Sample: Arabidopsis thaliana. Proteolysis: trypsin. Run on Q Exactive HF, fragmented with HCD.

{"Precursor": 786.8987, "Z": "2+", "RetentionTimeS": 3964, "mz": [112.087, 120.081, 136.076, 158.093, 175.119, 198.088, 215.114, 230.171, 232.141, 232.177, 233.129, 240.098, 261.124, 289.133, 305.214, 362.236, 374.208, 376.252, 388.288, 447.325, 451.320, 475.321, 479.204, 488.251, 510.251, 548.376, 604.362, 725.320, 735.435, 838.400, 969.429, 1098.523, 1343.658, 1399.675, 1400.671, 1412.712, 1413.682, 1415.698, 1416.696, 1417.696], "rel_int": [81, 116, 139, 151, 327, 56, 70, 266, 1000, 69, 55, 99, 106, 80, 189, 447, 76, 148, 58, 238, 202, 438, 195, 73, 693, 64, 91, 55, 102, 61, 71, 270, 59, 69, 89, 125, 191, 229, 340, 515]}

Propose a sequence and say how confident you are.
(tmtpro)-AVEMVNDGFMR 0.99

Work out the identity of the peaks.
y1 (175.119), y4 (510.251), y8 (969.429), b1 (376.252), b2 (475.321), b3 (604.362), y1-NH3 (158.093), y2-NH3 (289.133), a2 (447.325), R-NH3 immonium (112.087), F immonium (120.081), cleaved tag (305.214)

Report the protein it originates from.
Fatty alcohol:caffeoyl-CoA acyltransferase (FACT, Q9FFQ7), residues 331 to 341; it is shared, with other genes numbering 1.

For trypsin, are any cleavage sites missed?
The peptide contains none.

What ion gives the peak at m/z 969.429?
It is y8 at m/z 969.429: the last 8 residues (MVNDGFMR), charge 1+.

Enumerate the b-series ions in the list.
b1, b2 and b3.